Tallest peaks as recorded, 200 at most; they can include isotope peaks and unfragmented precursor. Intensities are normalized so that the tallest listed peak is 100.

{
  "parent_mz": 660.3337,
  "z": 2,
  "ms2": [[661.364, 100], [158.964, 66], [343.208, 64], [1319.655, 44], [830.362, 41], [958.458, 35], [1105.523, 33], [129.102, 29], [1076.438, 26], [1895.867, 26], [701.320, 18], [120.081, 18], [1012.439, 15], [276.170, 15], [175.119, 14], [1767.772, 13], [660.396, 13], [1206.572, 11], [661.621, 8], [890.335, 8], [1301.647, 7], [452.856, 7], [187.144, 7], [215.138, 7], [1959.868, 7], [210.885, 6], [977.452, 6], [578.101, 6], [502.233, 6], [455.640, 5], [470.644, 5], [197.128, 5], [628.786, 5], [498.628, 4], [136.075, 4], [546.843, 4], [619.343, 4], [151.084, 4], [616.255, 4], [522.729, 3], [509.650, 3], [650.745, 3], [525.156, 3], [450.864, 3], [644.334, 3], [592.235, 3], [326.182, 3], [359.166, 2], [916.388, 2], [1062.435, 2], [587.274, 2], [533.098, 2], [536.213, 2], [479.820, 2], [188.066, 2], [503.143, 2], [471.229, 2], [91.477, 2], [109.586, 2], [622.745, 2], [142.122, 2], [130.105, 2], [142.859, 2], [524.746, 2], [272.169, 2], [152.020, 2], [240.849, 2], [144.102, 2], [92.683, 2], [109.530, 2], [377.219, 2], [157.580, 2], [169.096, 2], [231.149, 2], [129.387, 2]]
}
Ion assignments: y1 +R 175.119, y3 +PA 343.208, y5 +T[Formyl]D 587.274, y6 +N 701.320, y7 +E 830.362, y8 +K 958.458, y9 +F 1105.523, y10 +T 1206.572, b2 +LT 215.138, b5 +FKE 619.343, b8 +NT[Formyl]D 977.452, y3-NH3 326.182, b2-H2O 197.128, a2 187.144, precursor 1319.655, internal PA 169.096, internal FK 276.170, internal TFK 377.219, imm(F) 120.081
Possible peptides: {"LTFKENT[Formyl]DPAR": "probable, 90%"}
PTMs: formylation on T7
Molecular formula: C57H90N16O20
Matched intensity: 43%
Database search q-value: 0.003
Species: Candidatus Nitrosocaldus
Measured neutral mass: 1318.653 Da

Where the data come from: The sample originates from Candidatus Nitrosocaldus cavascurensis. Sample details: material: cell membrane fraction; medium: freshwater medium with 1 mM ammonium chloride and 1 mM pyruvate; setting: bioreactor batch culture at 68 °C, pH 7.0; extract: n-dodecyl-beta-D-maltoside solubilized membrane proteins, blue-native PAGE gel bands. Proteins were cut into peptides with trypsin. Spectra from Q Exactive HF. Charge deconvolution was applied to those fragments whose charge was readable.